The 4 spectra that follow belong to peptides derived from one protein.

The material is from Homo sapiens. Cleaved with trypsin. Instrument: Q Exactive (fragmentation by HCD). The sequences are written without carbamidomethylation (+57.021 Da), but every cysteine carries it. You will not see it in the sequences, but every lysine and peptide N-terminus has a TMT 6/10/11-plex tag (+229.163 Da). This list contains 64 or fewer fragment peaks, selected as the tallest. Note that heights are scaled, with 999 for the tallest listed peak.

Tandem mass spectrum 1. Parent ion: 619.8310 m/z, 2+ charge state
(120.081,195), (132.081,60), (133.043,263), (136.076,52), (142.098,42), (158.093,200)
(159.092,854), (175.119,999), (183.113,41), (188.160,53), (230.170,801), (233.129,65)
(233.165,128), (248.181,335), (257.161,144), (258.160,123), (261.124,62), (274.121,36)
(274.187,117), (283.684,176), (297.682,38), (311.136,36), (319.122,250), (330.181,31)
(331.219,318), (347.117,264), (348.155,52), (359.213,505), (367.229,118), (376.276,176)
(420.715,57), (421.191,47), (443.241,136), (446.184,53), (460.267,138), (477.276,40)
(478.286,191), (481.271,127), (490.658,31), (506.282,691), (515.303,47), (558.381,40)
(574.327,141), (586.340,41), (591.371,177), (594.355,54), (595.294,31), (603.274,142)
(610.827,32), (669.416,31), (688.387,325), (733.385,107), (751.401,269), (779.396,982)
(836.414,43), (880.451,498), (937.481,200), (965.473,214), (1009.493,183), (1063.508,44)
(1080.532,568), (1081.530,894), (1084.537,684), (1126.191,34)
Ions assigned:
| m/z | ion |
|---|---|
| 120.081 | imm F |
| 133.043 | imm C(cam) |
| 158.093 | y1-NH3 |
| 159.092 | imm W |
| 175.119 | y1 |
| 230.170 | whole tag |
| 257.161 | y2-NH3 |
| 274.121 | int. IC |
| 274.187 | y2 |
| 319.122 | int. CW-CO |
| 331.219 | a1 |
| 347.117 | int. CW |
| 359.213 | b1 |
| 421.191 | int. FIC |
| 443.241 | y3-NH3 |
| 446.184 | int. CWV |
| 460.267 | y3 |
| 478.286 | a2 |
| 506.282 | b2 |
| 591.371 | a3 |
| 603.274 | y4-NH3 |
| 610.827 | precursor-H2O++ |
| 733.385 | y5 |
| 751.401 | a4 |
| 779.396 | b4 |
| 880.451 | y6 |
| 937.481 | a5 |
| 965.473 | b5 |
Peptide matches:
* EFICWVR | 95%

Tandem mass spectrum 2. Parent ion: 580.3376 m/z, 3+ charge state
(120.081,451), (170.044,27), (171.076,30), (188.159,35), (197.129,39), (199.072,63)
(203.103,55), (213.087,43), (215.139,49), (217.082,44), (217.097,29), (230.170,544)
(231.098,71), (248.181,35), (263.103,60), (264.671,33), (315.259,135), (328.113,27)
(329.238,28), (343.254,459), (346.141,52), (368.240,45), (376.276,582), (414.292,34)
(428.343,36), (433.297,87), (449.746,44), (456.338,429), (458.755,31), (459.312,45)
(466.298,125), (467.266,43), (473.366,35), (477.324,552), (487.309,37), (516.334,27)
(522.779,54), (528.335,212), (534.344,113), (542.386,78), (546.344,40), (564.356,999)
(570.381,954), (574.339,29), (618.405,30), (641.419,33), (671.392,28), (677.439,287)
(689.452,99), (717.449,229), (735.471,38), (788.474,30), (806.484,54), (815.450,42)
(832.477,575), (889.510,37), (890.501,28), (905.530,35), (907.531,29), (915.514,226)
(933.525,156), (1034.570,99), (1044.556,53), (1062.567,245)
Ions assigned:
| m/z | ion |
|---|---|
| 120.081 | imm F |
| 199.072 | int. DT-H2O |
| 203.103 | int. TE-CO |
| 213.087 | int. TE-H2O |
| 217.082 | int. DT |
| 230.170 | whole tag |
| 231.098 | int. TE |
| 263.103 | int. FD |
| 315.259 | a1 |
| 343.254 | b1 |
| 376.276 | y1 |
| 428.343 | a2 |
| 456.338 | b2 |
| 459.312 | y2-H2O |
| 477.324 | y2 |
| 542.386 | a3 |
| 546.344 | y3-H2O |
| 564.356 | y3 |
| 570.381 | b3 |
| 574.339 | precursor-H2O+++ |
| 677.439 | y4 |
| 689.452 | a4 |
| 717.449 | b4 |
| 788.474 | y5-H2O |
| 806.484 | y5 |
| 815.450 | b5-NH3 |
| 832.477 | b5 |
| 890.501 | y6-NH3 |
| 905.530 | a6 |
| 907.531 | y6 |
| 915.514 | b6-H2O |
| 933.525 | b6 |
| 1034.570 | a7 |
| 1044.556 | b7-H2O |
| 1062.567 | b7 |
Peptide matches:
* LLNFDTELSTK | 99%

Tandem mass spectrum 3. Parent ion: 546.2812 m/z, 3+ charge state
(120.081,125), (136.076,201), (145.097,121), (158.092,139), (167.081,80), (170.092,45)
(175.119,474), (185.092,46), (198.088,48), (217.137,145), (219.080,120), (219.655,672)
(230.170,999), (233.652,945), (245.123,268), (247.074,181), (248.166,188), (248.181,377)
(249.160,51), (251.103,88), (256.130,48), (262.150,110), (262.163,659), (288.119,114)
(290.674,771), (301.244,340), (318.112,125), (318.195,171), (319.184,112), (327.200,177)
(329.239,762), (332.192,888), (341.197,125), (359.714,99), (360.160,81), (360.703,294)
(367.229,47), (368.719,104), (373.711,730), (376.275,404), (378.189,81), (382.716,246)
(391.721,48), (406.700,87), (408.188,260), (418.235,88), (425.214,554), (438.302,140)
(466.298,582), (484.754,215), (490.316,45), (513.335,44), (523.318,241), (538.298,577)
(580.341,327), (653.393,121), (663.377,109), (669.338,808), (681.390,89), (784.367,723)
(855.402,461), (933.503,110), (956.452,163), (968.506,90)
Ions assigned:
| m/z | ion |
|---|---|
| 136.076 | imm Y |
| 158.092 | y1-NH3 |
| 175.119 | y1 |
| 219.080 | int. DM-CO |
| 230.170 | whole tag |
| 233.652 | b2++ |
| 245.123 | y2-NH3 |
| 247.074 | int. DM |
| 251.103 | int. YS |
| 262.150 | y2 |
| 262.163 | b3++ |
| 288.119 | int. TAD |
| 290.674 | b4++ |
| 301.244 | a1 |
| 318.112 | int. ADM |
| 329.239 | b1 |
| 332.192 | b5-H2O++ |
| 341.197 | b5++ |
| 360.160 | int. DMI |
| 382.716 | b6-H2O++ |
| 391.721 | b6++ |
| 408.188 | y3-NH3 |
| 418.235 | b7-H2O++ |
| 425.214 | y3 |
| 438.302 | a2 |
| 466.298 | b2 |
| 484.754 | b8++ |
| 523.318 | b3 |
| 538.298 | y4 |
| 580.341 | b4 |
| 653.393 | a5 |
| 663.377 | b5-H2O |
| 669.338 | y5 |
| 681.390 | b5 |
| 784.367 | y6 |
| 855.402 | y7 |
| 956.452 | y8 |
| 968.506 | b8 |
Peptide matches:
* VHGGTTADMIYSR | 99%

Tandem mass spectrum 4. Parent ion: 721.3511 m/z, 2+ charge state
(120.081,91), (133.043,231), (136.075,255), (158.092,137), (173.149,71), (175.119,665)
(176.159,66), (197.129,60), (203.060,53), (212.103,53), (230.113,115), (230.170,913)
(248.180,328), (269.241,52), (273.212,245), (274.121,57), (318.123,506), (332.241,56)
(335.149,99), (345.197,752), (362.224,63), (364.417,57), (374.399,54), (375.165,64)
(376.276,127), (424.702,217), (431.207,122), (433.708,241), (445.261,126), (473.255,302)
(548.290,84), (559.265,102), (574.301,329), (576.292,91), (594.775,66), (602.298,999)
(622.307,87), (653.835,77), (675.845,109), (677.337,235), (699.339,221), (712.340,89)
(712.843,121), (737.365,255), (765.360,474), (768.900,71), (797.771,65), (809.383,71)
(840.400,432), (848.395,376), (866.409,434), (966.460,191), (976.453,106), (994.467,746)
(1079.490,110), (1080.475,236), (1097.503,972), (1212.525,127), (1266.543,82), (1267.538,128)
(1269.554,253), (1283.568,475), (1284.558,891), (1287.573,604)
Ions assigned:
| m/z | ion |
|---|---|
| 133.043 | imm C(cam) |
| 136.075 | imm Y |
| 158.092 | y1-NH3 |
| 175.119 | y1 |
| 212.103 | int. TQ-H2O |
| 230.113 | int. TQ |
| 230.170 | whole tag |
| 274.121 | int. LC |
| 318.123 | y2-NH3 |
| 335.149 | y2 |
| 345.197 | b1 |
| 431.207 | y3-NH3 |
| 445.261 | a2 |
| 473.255 | b2 |
| 559.265 | y4-NH3 |
| 574.301 | a3 |
| 576.292 | y4 |
| 602.298 | b3 |
| 677.337 | y5 |
| 712.340 | precursor-H2O++ |
| 712.843 | precursor-NH3++ |
| 737.365 | a4 |
| 765.360 | b4 |
| 840.400 | y6 |
| 848.395 | b5-H2O |
| 866.409 | b5 |
| 976.453 | b6-H2O |
| 994.467 | b6 |
| 1079.490 | y8-H2O |
| 1080.475 | y8-NH3 |
| 1097.503 | y8 |
Peptide matches:
* DQEYTQLCR | 99%

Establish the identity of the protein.
E3 ubiquitin-protein ligase RNF213 (RNF213, Q63HN8).